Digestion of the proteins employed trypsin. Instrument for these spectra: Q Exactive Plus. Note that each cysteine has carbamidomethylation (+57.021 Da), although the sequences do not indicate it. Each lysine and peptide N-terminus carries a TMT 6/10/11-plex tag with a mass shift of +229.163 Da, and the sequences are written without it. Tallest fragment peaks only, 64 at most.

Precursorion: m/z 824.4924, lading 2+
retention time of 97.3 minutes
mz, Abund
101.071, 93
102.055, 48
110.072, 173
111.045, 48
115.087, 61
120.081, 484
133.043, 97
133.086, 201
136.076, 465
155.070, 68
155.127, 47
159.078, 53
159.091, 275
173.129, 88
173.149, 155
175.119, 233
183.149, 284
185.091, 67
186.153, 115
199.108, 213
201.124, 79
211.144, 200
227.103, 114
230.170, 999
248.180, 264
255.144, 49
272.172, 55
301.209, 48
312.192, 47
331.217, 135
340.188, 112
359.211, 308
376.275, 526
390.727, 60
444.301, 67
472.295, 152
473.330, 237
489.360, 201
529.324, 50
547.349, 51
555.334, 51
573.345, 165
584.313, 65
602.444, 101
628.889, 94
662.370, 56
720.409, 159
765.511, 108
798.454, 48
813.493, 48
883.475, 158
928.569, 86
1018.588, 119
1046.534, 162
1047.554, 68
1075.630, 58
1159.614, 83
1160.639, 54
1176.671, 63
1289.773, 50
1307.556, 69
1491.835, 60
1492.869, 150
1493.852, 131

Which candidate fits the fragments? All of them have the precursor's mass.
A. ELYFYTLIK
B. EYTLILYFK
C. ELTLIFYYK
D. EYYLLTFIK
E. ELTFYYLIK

E, peptide ELTFYYLIK.

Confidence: confident
Assigned peaks: 102.06 -> immonium E, 120.08 -> immonium F, 136.08 -> immonium Y, 230.17 -> whole tag, 331.22 -> a1, 359.21 -> b1, 376.28 -> y1, 444.30 -> a2, 472.30 -> b2, 489.36 -> y2, 555.33 -> b3-H2O, 573.35 -> b3, 602.44 -> y3, 720.41 -> b4, 765.51 -> y4, 883.48 -> b5, 928.57 -> y5, 1046.53 -> b6, 1075.63 -> y6, 1159.61 -> b7, 1176.67 -> y7, 1289.77 -> y8